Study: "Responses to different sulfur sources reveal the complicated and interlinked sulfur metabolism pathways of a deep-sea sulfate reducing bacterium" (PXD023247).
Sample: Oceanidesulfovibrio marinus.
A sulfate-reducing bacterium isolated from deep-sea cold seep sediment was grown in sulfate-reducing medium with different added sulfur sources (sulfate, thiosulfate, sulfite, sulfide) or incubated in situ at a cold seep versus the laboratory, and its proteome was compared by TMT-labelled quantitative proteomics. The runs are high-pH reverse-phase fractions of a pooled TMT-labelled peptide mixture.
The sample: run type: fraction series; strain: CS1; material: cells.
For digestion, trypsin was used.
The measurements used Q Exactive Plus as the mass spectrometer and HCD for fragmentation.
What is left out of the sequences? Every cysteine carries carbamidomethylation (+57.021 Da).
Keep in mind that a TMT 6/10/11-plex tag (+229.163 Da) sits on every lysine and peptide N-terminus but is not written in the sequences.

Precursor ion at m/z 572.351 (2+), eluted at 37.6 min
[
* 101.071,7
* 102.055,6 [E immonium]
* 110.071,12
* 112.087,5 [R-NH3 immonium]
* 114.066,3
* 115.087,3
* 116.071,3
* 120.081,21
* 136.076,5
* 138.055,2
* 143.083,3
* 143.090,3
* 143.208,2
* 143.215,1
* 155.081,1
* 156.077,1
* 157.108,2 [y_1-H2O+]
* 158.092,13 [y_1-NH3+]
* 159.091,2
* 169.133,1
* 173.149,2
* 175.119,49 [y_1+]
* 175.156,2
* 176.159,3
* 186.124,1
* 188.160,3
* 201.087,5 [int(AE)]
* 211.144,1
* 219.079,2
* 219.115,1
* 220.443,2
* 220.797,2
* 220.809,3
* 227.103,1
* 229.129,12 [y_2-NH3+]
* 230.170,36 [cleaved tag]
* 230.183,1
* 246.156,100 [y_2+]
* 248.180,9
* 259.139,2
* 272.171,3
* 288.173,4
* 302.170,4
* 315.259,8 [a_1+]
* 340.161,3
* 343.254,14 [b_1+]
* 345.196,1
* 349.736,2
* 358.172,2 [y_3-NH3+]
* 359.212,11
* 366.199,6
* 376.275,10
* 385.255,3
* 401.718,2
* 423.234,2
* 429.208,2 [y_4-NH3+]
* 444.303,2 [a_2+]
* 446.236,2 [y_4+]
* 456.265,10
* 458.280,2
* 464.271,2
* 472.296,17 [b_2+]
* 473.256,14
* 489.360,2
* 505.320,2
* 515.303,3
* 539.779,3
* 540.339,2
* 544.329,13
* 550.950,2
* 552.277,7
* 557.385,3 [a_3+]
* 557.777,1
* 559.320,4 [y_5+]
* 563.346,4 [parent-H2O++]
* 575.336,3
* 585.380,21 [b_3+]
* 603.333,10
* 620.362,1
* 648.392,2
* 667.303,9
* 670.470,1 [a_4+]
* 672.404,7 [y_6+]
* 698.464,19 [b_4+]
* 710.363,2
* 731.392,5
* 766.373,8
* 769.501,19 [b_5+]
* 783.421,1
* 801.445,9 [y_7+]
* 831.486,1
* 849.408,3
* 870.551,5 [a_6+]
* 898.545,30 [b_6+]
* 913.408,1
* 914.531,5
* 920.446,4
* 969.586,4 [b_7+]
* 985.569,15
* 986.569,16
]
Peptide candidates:
* LEIIAEAR | 85%
* LELIAEAR | 15%
Modifications: only the fixed ones
Chemical formula: C48[13C]4H91N12[15N]O15
Share of listed intensity explained: 57%
Bonds covered: 7 of 7
Precursor neutral mass: 1142.687 Da